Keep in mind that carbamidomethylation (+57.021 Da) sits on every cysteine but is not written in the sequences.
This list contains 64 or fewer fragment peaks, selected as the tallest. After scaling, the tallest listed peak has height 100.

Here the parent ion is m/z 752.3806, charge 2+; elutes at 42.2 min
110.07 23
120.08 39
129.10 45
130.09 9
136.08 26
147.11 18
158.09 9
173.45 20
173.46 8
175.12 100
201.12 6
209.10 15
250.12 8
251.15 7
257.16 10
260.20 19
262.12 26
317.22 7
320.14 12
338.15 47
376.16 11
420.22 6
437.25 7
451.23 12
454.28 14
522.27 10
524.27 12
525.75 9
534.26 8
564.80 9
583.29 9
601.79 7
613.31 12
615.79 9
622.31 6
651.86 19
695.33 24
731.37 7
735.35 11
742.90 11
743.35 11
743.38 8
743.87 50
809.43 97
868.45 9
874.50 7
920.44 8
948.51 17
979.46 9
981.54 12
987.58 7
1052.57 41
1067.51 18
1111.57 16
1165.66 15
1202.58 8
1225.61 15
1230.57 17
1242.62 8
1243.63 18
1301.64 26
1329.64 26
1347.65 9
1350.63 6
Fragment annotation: y1 = 175.12 | y3 = 437.25 | y6 = 809.43 | y8++ = 564.80 | b2 = 262.12 | b3 = 376.16 | b5 = 695.33 | b7 = 920.44 | b8 = 1067.51 | b8++ = 534.26 | b9 = 1230.57 | b9++ = 615.79 | b10 = 1329.64 | y1-NH3 = 158.09 | y2-NH3 = 257.16 | y3-NH3 = 420.22 | y7-NH3 = 948.51 | y8-NH3 = 1111.57 | y9-NH3 = 1225.61 | y9-NH3++ = 613.31 | a9 = 1202.58 | a10 = 1301.64 | precursor-H2O++ = 743.38 | precursor-NH3++ = 743.87 | Imm-F = 120.08 | Imm-Y = 136.08
Proposed sequence: FNNYRPQFYVR
How sure: 99%
Competing matches: n/a
Theoretical neutral mass: 1502.7419 Da; Protein match: Elongation factor Tu (tuf, A0AA86DX87); Order not shown by the fragments: F1-N2, Y4-R5, P6-Q7

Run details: Organisms in this study: Sulfurospirillum multivorans and Sulfurospirillum cavolei NBRC 109482. Sample conditions: material: cells; extract: crude extract, short SDS gel cleanup. The proteins underwent trypsin digestion. Acquired on Orbitrap Fusion with HCD.